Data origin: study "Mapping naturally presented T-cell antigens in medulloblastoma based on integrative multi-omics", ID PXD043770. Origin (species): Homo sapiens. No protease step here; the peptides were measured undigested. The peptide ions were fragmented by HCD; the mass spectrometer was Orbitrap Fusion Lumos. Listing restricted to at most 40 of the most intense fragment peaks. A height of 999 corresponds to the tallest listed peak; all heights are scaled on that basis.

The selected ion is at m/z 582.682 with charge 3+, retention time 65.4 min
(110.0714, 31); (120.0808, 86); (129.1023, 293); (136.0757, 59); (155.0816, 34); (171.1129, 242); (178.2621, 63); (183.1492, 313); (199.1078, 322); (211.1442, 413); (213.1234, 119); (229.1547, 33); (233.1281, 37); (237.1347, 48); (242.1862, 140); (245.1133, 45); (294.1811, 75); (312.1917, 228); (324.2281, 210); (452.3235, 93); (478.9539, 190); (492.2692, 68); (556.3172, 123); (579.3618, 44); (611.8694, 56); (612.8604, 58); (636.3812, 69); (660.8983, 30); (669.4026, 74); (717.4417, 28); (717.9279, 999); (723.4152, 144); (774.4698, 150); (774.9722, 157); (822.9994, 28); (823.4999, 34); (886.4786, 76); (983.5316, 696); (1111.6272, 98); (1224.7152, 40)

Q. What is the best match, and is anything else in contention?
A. TPLPLIKPYSGPRLPP - firm, 99%

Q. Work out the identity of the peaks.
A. 213.1234 is y(2) | 579.3618 is y(5) | 636.3812 is y(6) | 723.4152 is y(7) | 886.4786 is y(8) | 983.5316 is y(9) | 492.2692 is y(9) 2+ | 1111.6272 is y(10) | 556.3172 is y(10) 2+ | 1224.7152 is y(11) | 612.8604 is y(11) 2+ | 669.4026 is y(12) 2+ | 717.9279 is y(13) 2+ | 478.9539 is y(13) 3+ | 774.4698 is y(14) 2+ | 822.9994 is y(15) 2+ | 199.1078 is b(2) | 312.1917 is b(3) | 294.1811 is b(3)-H2O | 171.1129 is a(2) | 155.0816 is int GP | 183.1492 is int PL-CO | 211.1442 is int PL | 242.1862 is int IK | 324.2281 is int LPL | 452.3235 is int PLIK | 136.0757 is immonium Y | 774.9722 is y(14) 2+ 13C | 823.4999 is y(15) 2+ 13C